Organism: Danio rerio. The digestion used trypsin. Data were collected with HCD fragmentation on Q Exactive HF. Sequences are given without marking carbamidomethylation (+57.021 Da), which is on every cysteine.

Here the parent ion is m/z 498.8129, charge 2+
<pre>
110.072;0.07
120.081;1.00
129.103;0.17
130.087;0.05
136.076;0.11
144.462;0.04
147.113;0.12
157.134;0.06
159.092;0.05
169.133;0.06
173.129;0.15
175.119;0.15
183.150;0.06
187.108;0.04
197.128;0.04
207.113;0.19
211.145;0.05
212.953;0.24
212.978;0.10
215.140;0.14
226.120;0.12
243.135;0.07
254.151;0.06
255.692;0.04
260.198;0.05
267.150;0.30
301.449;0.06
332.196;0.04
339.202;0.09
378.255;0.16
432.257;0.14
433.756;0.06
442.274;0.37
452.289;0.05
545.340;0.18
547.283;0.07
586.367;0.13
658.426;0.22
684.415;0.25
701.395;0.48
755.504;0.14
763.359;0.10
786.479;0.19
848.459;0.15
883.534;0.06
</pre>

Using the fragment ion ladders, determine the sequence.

Given a precursor m/z of 498.8129 and a charge of 2+, the neutral mass equals 995.611 Da.

y ions read from the C-terminal end; the starting point is water plus a proton (19.018):
y1 175.119: +156.101 = R
y 432.257: +257.138 = a mass that would fit E + K, or R + T
y 545.340: +113.083 = L/I
y 658.426: +113.086 = L/I
y 786.479: +128.053 = Q
y 883.534: +97.055 = P
From the end of the y ladder to the whole peptide (MH+): 113.08 = L/I

In the b series, reading runs from the N-terminus and begins at a proton (1.007):
b2 211.145: +210.138 = a mass that would fit L/I + P
b3 339.202: +128.057 = Q
b4 452.289: +113.087 = L/I

That gives LPQLL[gap 257.138]R; these steps do not settle the rest. I and L are not distinguished.

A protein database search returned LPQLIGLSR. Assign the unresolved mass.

257.138 = GLS (calculated 257.138)
Total: 995.613 Da calculated, 995.611 Da from the precursor.

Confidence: very strong, 99%
Peak annotations: y1 175.119, a2 183.150, b2 211.145, b3 339.202, y4 432.257, y8-NH3++ 433.756, y8++ 442.274, b4 452.289, y5 545.340, y6 658.426, y7 786.479, y8 883.534